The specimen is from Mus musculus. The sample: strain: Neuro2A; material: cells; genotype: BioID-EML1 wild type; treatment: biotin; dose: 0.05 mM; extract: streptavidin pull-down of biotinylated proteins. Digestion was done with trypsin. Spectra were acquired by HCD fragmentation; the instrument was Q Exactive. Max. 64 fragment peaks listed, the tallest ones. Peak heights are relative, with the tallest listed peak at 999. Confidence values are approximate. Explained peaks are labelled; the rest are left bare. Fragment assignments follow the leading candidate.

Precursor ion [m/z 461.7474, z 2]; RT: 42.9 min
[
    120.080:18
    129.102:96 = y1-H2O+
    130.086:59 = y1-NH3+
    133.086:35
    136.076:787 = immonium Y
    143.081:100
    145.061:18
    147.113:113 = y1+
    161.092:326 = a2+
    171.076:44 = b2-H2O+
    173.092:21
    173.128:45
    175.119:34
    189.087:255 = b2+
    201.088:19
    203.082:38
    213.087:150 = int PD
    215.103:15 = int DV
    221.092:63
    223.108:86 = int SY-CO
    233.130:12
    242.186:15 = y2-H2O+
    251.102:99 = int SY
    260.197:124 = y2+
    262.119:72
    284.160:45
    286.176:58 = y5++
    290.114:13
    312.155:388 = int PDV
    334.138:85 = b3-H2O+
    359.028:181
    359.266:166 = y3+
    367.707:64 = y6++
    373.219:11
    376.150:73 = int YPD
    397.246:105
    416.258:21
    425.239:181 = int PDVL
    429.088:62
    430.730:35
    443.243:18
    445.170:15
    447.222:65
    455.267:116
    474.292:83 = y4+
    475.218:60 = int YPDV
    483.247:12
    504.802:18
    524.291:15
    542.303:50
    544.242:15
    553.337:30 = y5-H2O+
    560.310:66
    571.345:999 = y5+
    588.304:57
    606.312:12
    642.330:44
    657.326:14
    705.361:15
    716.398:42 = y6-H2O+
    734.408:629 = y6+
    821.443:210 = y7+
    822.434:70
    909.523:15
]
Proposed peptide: TSYPDVLK
Certainty: high, 99%
Alternatives: none in contention
Mass error: -0.5 ppm
Share of listed intensity explained: 77%
Bonds covered: 7 of 7
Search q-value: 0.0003
Protein's organism: Bos taurus
Measured neutral mass: 921.480 Da
Termini: one end was not made by the enzyme